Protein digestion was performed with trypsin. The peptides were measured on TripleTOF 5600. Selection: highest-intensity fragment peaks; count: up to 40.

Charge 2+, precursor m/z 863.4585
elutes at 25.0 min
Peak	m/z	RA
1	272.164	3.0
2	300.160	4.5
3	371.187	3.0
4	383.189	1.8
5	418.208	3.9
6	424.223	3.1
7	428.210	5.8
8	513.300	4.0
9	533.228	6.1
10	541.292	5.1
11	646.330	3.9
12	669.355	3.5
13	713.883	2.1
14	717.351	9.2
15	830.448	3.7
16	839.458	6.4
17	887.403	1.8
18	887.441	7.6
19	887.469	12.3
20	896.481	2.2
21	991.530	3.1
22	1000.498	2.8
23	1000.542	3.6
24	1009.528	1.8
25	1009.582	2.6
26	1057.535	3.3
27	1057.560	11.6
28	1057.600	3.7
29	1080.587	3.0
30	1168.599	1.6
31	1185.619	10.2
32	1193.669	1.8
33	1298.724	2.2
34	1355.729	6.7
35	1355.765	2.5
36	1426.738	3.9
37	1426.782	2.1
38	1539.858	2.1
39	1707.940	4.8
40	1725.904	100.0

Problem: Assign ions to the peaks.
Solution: 272.164 (a3); 300.160 (b3); 371.187 (b4); 418.208 (y3); 428.210 (b5); 513.300 (a6); 533.228 (y4); 541.292 (b6); 646.330 (y5); 669.355 (b7); 713.883 (y14^2); 717.351 (y6); 830.448 (y7); 839.458 (b9); 887.469 (y8); 896.481 (b10); 991.530 (b11-H2O); 1000.542 (y9); 1009.582 (b11); 1057.560 (y10); 1080.587 (b12); 1168.599 (y11-NH3); 1185.619 (y11); 1193.669 (b13); 1298.724 (y12); 1355.729 (y13); 1426.782 (y14); 1539.858 (y15); 1725.904 (precursor)

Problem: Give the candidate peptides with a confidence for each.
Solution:
* DALAGLQGLGIALDQDR, probability 99%